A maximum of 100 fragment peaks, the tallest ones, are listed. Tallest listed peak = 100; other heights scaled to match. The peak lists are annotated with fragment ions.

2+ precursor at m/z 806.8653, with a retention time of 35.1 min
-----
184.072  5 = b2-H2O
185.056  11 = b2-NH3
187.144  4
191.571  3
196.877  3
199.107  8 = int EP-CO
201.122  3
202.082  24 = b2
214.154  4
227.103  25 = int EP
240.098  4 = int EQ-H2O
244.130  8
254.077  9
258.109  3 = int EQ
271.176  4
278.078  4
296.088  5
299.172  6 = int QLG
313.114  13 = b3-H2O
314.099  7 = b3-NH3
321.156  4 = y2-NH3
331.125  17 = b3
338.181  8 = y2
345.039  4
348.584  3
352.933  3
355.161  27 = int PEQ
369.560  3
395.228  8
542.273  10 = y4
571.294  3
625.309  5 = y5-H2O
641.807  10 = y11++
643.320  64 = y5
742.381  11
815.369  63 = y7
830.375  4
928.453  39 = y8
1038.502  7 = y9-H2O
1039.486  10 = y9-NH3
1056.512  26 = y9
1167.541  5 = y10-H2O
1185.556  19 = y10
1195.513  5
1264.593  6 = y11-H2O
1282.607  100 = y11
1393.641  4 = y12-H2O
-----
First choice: NSEPEQLGDTGFYR
Certainty: confident, 99%
Lower-ranked matches: none in contention
PTMs: none
Intensity explained: 86%
Bond coverage: 9 of 13
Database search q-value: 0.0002
Protein match: Uncharacterized protein (CT0880, Q8KE13)
Position in protein: 375-388
Organism: Chlorobaculum tepidum

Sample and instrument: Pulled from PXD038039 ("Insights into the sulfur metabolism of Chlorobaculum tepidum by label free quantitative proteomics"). Material from Chlorobaculum tepidum TLS was analysed. Sample conditions: material: extracellular sulfur globules; time: 40 hours post incubation. Digest: trypsin. Fragmentation: HCD.